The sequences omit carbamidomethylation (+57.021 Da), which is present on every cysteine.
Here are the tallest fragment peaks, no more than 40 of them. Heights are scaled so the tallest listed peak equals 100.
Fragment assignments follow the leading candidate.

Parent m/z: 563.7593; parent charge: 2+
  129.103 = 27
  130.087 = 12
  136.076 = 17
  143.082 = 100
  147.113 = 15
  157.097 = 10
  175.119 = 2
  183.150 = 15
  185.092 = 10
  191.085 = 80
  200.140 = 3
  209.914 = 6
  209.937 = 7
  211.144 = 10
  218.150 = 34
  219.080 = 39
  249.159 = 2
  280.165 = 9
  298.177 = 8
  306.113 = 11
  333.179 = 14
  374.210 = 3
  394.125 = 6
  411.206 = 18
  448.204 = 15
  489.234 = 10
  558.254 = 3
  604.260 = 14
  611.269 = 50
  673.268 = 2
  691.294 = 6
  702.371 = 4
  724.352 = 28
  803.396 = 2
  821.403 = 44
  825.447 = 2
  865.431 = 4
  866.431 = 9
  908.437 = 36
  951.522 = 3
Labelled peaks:
147.113: y1
218.150: y2
333.179: y3
448.204: y4
611.269: y5
724.352: y6
821.403: y7
411.206: y7++
908.437: y8
219.080: b2
306.113: b3
129.103: y1-H2O
130.087: y1-NH3
200.140: y2-H2O
803.396: y7-H2O
191.085: a2
157.097: int(SP-CO)
183.150: int(PL-CO)
185.092: int(SP)
211.144: int(PL)
280.165: int(SPL-H2O)
298.177: int(SPL)
374.210: int(PLY)
394.125: int(YDD)
489.234: int(PLYD)
604.260: int(PLYDD)
136.076: imm(Y)
Proposed sequence: SMSPLYDDAK
Confidence: near certain, 99%
Modified residues: none
Chemical formula: C48H75N11O18S
Monoisotopic mass: 1125.5012 Da
Intensity explained: 78%
Bonds covered: 8 of 9
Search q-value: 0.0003
Protein: Cysteine desulfurase IscS (iscS2, Q18BE4)
Residues: 382-391
Species: Clostridioides difficile

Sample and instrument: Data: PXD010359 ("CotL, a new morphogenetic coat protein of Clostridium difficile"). Organism: Clostridioides difficile 630. The digest was prepared with trypsin. For these measurements the instrument was Q Exactive HF and fragmentation was done by HCD.